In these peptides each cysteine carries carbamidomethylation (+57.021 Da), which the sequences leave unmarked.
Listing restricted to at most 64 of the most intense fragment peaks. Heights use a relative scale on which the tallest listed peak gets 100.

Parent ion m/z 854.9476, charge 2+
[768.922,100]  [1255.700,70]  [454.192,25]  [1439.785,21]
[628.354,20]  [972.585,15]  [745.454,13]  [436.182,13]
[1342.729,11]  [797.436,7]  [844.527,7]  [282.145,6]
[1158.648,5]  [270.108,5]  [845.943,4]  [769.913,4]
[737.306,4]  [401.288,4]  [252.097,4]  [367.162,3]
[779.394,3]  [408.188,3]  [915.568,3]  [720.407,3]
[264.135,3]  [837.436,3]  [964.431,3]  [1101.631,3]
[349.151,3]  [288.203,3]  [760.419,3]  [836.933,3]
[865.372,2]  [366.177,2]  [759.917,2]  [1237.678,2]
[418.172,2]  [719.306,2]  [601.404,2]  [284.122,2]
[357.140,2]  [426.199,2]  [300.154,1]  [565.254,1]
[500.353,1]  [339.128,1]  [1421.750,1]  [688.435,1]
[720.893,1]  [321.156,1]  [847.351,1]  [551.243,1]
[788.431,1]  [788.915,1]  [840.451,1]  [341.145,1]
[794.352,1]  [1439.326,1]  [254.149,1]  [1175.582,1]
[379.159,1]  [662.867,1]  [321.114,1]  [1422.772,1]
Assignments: y(2) +LR at 288.203, y(3) +L at 401.288, y(4) +V at 500.353, y(5) +T at 601.404, y(6) +S at 688.435, y(7) +G at 745.454, y(8) +V at 844.527, y(9) +A at 915.568, y(10) +G at 972.585, y(11) +E at 1101.631, y(12) +G at 1158.648, y(13) +P at 1255.700, y(13)++ at 628.354, y(14) +S at 1342.729, y(15) +P at 1439.785, y(15)++ at 720.407, y(16)++ +P at 768.922, y(17)++ +G at 797.436, b(3) +N(+0.98)GP at 270.108, b(4) +P at 367.162, b(5) +S at 454.192, b(6) +P at 551.243, b(8) +GE at 737.306, b(10) +GA at 865.372, b(11) +V at 964.431, y(13)-H2O at 1237.678, y(14)-H2O++ at 662.867, y(15)-NH3 at 1422.772, y(16)-H2O++ at 759.917, y(16)-NH3++ at 760.419, y(17)-H2O++ at 788.431, y(17)-NH3++ at 788.915, b(3)-H2O at 252.097, b(4)-H2O at 349.151, b(5)-H2O at 436.182, b(8)-H2O at 719.306, b(10)-H2O at 847.351, a(5) at 426.199, p-H2O++ at 845.943, internal PPS-H2O at 264.135, internal PPS at 282.145, internal PGE at 284.122, internal PGEG at 341.145
Proposed peptide: N(+0.98)GPPSPGEGAVGSTVLLR
P(correct): 0.99
PTMs: deamidation on N1
Chemical formula: C73H121N21O26
Matched intensity: 91%
Bond coverage: 16 of 17
From protein: Serine/threonine protein kinase (MXAN_0871, Q1DDZ1)
Location: 500-517

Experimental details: In terms of species, the sample is from Myxococcus xanthus DK 1622. Experimental condition: strain: DK1622 background; material: cells. Digested with trypsin. Recorded with HCD fragmentation (instrument: Orbitrap Exploris 480).